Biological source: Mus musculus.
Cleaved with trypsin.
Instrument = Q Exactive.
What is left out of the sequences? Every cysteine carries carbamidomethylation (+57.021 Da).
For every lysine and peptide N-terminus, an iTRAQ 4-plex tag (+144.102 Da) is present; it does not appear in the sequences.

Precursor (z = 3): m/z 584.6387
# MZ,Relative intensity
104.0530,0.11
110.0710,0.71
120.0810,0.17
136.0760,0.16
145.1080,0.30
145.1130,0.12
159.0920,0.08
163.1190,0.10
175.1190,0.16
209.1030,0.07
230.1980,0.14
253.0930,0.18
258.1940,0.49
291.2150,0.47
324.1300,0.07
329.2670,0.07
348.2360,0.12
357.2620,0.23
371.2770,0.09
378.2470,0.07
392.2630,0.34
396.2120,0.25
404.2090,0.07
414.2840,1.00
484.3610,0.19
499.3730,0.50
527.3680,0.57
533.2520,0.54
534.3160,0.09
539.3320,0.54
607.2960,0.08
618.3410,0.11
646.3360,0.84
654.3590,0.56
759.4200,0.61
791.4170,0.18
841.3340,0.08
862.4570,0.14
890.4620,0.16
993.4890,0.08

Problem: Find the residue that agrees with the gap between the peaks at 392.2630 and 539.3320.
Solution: Observed difference: 147.0690. Matching residue: phenylalanine (F). Residue mass: 147.0684.

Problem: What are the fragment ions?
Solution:
ion	m/z
y1+ +K	291.22
y2+ +T	392.26
y3+ +F	539.33
y4+ +D	654.36
y5+ +H	791.42
y5++	396.21
y6+ +A	862.46
y7+ +M	993.49
b2+ +MQ	404.21
b3+ +E	533.25
b4+ +L	646.34
b5+ +L	759.42
b6+ +M	890.46
b9++ +AHD	607.30
a4+	618.34
internal-AH	209.10
internal-HD	253.09
internal-AHD	324.13
immonium M	104.05
immonium H	110.07
immonium F	120.08
tag ion	145.11

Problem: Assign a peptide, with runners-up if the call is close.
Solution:
#1 MQELLMAHDFTK (confident)

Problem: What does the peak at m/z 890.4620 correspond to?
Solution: The annotation at m/z 890.4620 is b6+, which stands for the first 6 residues (MQELLM), charge 1+.

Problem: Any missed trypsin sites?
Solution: Missed cleavages: none.

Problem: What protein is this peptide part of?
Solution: EH domain-containing protein 2 (Ehd2, Q8BH64), residues 359 to 370.